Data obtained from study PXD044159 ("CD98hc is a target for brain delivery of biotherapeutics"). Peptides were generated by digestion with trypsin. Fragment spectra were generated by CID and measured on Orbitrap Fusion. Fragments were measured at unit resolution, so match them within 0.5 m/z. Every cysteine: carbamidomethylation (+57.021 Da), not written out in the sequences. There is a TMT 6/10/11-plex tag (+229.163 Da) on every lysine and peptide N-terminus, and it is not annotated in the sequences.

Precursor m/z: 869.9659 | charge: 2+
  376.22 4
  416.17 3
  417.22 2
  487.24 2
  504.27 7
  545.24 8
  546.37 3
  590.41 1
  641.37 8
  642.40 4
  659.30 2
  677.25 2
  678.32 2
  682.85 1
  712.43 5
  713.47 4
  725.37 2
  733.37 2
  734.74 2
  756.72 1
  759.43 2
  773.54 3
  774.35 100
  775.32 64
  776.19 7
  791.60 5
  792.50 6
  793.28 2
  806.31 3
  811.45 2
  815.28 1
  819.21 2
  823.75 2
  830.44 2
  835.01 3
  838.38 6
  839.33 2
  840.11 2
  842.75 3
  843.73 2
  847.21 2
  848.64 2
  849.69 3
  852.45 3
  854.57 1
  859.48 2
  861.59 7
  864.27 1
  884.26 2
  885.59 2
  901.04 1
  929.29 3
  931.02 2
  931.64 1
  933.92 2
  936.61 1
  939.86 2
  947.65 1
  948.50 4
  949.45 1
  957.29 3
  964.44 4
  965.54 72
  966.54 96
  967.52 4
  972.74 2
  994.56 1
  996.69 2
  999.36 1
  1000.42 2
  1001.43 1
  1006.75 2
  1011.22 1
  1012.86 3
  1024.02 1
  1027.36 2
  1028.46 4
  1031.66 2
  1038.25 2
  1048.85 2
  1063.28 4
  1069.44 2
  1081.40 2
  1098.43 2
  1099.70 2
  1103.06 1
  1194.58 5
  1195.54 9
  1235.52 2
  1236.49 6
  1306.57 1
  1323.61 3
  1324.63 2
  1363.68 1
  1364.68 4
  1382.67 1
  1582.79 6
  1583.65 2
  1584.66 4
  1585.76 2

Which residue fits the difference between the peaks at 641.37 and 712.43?
Measured gap 71.06 versus residue mass 71.04: a match to alanine (A).

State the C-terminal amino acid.
Lysine, symbol K.

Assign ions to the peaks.
376.22 y1, 416.17 b1, 487.24 y2-NH3, 504.27 y2, 545.24 b2, 546.37 b2 13C, 641.37 y3, 642.40 y3 13C, 712.43 y4, 774.35 b5, 775.32 b5 13C, 811.45 y5, 948.50 y7-NH3, 949.45 y7-NH3 13C, 965.54 y7, 1098.43 b9, 1194.58 y10, 1323.61 y11, 1324.63 y11 13C

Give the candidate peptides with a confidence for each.
* WEGGDPGVAHQK, 0.99

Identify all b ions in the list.
b1, b2, b5 and b9.

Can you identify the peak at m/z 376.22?
m/z 376.22: y1, the last residue (K), charge 1+.